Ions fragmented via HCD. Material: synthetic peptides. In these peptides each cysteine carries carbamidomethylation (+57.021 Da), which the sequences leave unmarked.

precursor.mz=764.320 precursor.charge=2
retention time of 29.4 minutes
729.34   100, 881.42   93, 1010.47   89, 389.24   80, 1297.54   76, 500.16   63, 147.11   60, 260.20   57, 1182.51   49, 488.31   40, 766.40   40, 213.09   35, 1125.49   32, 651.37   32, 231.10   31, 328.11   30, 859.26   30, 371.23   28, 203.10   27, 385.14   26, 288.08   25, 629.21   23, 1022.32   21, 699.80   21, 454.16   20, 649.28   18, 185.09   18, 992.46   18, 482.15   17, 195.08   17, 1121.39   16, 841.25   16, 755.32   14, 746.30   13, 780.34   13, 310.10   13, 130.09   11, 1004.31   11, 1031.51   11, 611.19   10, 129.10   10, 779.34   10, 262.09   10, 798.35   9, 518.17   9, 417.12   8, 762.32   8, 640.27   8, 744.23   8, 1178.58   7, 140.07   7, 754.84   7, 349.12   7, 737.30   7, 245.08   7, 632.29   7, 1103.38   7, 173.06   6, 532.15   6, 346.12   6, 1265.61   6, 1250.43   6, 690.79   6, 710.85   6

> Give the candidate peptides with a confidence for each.
ETDGDEDDYVEIK (confidence 99%)

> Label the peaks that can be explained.
129.10 (y1-H2O), 130.09 (y1-NH3), 147.11 (y1), 173.06 (internal-DG), 203.10 (a2), 213.09 (b2-H2O), 231.10 (b2), 245.08 (internal-DE), 260.20 (y2), 288.08 (internal-DGD), 328.11 (b3-H2O), 346.12 (b3), 371.23 (y3-H2O), 385.14 (b4-H2O), 389.24 (y3), 417.12 (internal-DGDE), 488.31 (y4), 500.16 (b5-H2O), 518.17 (b5), 629.21 (b6-H2O), 640.27 (y11-H2O 2+), 649.28 (y11 2+), 651.37 (y5), 690.79 (y12-H2O 2+), 699.80 (y12 2+), 744.23 (b7-H2O), 755.32 (precursor-H2O 2+), 766.40 (y6), 859.26 (b8-H2O), 881.42 (y7), 992.46 (y8-H2O), 1010.47 (y8), 1022.32 (b9-H2O), 1121.39 (b10-H2O), 1125.49 (y9), 1182.51 (y10), 1250.43 (b11-H2O), 1297.54 (y11)

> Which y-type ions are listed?
y1, y2, y3, y4, y5, y6, y7, y8, y9, y10, y11 and y12.

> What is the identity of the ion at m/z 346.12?
m/z 346.12 is b3: the first 3 residues (ETD), charge 1+.

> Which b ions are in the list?
b2, b3 and b5.